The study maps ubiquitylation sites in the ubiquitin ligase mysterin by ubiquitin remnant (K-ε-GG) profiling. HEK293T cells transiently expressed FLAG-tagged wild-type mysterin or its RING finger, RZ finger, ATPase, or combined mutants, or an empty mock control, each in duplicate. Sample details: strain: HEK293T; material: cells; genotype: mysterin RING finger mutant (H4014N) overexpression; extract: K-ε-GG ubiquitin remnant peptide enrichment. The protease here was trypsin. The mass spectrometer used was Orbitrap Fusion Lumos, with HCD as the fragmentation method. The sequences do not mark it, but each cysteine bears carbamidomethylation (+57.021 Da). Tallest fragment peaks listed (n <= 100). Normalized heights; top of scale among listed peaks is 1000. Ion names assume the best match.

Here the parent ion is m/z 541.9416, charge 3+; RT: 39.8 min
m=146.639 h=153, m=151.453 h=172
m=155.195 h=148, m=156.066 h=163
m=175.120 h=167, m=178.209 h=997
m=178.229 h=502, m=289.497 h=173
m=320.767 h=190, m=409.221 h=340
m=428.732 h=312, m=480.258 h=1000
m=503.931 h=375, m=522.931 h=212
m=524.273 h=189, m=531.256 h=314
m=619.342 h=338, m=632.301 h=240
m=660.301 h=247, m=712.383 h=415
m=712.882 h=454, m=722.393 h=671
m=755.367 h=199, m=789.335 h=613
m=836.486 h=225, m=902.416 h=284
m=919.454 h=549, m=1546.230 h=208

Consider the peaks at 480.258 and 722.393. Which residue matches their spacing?
With a residue mass of 242.138, lysine (K) with a diglycine remnant of ubiquitin matches the gap of 242.135.

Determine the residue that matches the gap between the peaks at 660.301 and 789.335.
The step is 129.034; glutamate (E) has residue mass 129.043 and matches it.

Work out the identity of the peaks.
175.120 y1 +R, 409.221 y3 +AY, 480.258 y4 +A, 722.393 y5 +K[+114.0429], 531.256 b5, 660.301 b6 +E, 789.335 b7 +E, 902.416 b8 +L, 632.301 a6

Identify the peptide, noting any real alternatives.
REASSEELK[+114.0429]AAYR
Estimated probability: 99%
Alternatives: none in contention

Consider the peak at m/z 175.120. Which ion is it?
m/z 175.120 corresponds to y1, i.e. the last residue (R), charge 1+.

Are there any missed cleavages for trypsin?
Count: 1. Location: after R1.